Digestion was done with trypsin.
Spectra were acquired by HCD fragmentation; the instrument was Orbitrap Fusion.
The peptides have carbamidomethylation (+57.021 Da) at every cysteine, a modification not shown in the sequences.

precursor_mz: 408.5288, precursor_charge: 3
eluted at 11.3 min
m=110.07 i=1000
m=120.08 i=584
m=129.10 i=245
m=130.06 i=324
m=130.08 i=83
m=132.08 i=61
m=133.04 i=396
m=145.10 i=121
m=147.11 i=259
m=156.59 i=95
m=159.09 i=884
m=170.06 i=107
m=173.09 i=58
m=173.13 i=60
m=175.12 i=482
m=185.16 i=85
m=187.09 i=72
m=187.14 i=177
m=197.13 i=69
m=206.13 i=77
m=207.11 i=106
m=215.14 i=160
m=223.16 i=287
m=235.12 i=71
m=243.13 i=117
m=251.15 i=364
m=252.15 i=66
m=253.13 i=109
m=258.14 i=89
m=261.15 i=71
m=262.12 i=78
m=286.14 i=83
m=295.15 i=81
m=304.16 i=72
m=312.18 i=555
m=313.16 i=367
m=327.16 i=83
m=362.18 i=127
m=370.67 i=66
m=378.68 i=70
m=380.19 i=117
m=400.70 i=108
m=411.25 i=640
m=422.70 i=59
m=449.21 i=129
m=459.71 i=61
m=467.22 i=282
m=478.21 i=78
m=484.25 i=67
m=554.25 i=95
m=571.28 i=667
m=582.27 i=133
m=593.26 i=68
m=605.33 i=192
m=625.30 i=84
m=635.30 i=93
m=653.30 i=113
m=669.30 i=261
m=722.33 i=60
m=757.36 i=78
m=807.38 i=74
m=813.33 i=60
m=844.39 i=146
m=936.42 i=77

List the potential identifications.
HLESWCVHR [0.99]

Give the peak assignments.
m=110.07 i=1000 imm H
m=120.08 i=584 ?
m=129.10 i=245 ?
m=130.06 i=324 ?
m=130.08 i=83 ?
m=132.08 i=61 ?
m=133.04 i=396 imm C(cam)
m=145.10 i=121 ?
m=147.11 i=259 ?
m=156.59 i=95 y2(2+)
m=159.09 i=884 imm W
m=170.06 i=107 ?
m=173.09 i=58 ?
m=173.13 i=60 ?
m=175.12 i=482 y1
m=185.16 i=85 ?
m=187.09 i=72 ?
m=187.14 i=177 ?
m=197.13 i=69 ?
m=206.13 i=77 y3(2+)
m=207.11 i=106 ?
m=215.14 i=160 internal LE-28
m=223.16 i=287 a2
m=235.12 i=71 ?
m=243.13 i=117 internal LE
m=251.15 i=364 b2
m=252.15 i=66 ?
m=253.13 i=109 ?
m=258.14 i=89 ?
m=261.15 i=71 ?
m=262.12 i=78 ?
m=286.14 i=83 y4(2+)
m=295.15 i=81 y2-17
m=304.16 i=72 ?
m=312.18 i=555 y2
m=313.16 i=367 ?
m=327.16 i=83 b5(2+)
m=362.18 i=127 b3-18
m=370.67 i=66 y5-17(2+)
m=378.68 i=70 ?
m=380.19 i=117 b3
m=400.70 i=108 ?
m=411.25 i=640 y3
m=422.70 i=59 y6(2+)
m=449.21 i=129 b4-18
m=459.71 i=61 ?
m=467.22 i=282 b4
m=478.21 i=78 y7-18(2+)
m=484.25 i=67 ?
m=554.25 i=95 y4-17
m=571.28 i=667 y4
m=582.27 i=133 ?
m=593.26 i=68 ?
m=605.33 i=192 ?
m=625.30 i=84 ?
m=635.30 i=93 b5-18
m=653.30 i=113 b5
m=669.30 i=261 ?
m=722.33 i=60 ?
m=757.36 i=78 y5
m=807.38 i=74 ?
m=813.33 i=60 b6
m=844.39 i=146 y6
m=936.42 i=77 ?

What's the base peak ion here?
m/z 110.07 represents imm H, namely the immonium ion of histidine.

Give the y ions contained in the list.
y1, y2, y3, y4, y5 and y6.

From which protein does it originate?
NADH dehydrogenase [ubiquinone] 1 beta subcomplex subunit 9 (Ndufb9, B5DER0), residues 26 to 34.